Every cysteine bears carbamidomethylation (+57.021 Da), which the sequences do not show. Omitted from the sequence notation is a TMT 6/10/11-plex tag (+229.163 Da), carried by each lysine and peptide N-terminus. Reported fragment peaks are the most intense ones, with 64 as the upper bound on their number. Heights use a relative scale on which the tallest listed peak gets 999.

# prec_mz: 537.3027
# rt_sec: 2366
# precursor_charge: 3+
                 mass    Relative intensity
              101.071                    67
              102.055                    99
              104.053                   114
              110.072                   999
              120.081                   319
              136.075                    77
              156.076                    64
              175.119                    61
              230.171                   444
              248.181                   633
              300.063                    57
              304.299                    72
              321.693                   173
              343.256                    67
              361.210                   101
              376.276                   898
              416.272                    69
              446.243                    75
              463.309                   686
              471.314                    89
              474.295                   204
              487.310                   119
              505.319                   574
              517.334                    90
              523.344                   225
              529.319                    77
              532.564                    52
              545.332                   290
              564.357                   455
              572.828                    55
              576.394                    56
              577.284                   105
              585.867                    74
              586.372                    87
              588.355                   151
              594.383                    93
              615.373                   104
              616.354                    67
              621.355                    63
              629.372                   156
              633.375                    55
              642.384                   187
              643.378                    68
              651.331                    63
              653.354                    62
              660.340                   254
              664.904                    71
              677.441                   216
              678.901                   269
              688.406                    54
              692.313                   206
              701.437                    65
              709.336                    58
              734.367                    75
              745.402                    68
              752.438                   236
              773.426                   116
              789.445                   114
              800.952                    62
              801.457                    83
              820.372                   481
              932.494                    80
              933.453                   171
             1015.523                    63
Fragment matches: 376.276 y1 | 463.309 y2 | 564.357 y3 | 677.441 y4 | 446.243 b2 | 577.284 b3 | 692.313 b4 | 820.372 b5 | 933.453 b6 | 101.071 Imm-Q | 104.053 Imm-M | 230.171 tag ion
Assignment: TDMDQIITSK (confidence 99%)
Chemical formula: C63[13C]8H122N14[15N]2O23S; Calculated mass: 1608.8799 Da; Precursor mass error: +4.0 ppm; Source protein: Protein Niban 2 (Niban2, B4F7E8); Protein positions: 307-316; Organism: Rattus norvegicus; Measured neutral mass: 1608.886 Da; Residues whose order the peaks leave open: T1-D2

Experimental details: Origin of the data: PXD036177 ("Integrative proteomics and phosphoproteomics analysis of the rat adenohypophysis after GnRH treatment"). Sampled organism(s): Rattus norvegicus. Conditions of this sample: material: adenohypophysis; multiplexed conditions: negative control and GnRH (gonadorelin) treated. Protease used: trypsin. Instrument and fragmentation method: Q Exactive HF, HCD.